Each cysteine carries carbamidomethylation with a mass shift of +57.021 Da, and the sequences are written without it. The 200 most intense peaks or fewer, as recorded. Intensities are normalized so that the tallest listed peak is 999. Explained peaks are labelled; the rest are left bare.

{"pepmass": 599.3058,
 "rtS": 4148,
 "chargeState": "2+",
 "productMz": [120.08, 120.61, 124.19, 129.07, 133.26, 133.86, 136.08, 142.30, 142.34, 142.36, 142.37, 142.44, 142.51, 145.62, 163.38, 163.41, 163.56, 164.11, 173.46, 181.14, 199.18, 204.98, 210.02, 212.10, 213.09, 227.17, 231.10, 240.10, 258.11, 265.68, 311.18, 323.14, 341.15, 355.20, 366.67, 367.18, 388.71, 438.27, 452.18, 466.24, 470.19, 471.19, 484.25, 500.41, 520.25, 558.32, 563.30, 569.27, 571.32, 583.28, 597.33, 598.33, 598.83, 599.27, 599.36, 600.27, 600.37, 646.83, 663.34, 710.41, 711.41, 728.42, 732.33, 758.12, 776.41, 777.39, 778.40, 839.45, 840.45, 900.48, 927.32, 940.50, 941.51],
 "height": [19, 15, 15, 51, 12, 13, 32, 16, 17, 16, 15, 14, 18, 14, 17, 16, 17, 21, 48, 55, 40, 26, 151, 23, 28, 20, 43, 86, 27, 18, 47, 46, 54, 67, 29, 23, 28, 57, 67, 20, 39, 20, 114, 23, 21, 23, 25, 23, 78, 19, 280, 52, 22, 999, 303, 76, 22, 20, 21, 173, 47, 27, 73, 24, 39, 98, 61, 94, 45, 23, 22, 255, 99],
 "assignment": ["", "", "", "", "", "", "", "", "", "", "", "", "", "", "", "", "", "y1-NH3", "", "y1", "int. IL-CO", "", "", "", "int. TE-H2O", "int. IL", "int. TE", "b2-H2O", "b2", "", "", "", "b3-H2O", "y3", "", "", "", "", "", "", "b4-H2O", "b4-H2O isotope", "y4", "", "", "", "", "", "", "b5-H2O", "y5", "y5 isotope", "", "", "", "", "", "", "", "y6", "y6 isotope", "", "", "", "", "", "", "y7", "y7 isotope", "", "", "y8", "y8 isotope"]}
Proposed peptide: EQTEILESSR(+6.02) - 0.99
Mods: a heavy SILAC label on R10
Precursor error: -0.8 ppm
Matched intensity: 36%
Bonds covered: 7 of 9
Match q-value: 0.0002
Protein match: Zinc finger CCCH domain-containing protein 13 (ZC3H13, Q5T200)
Protein's organism: Homo sapiens
Precursor neutral mass: 1196.597 Da
Order not fixed by the main ion series: E1-Q2

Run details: organism=Homo sapiens. Enzyme: trypsin. Instrument = Orbitrap Fusion; fragmentation = HCD.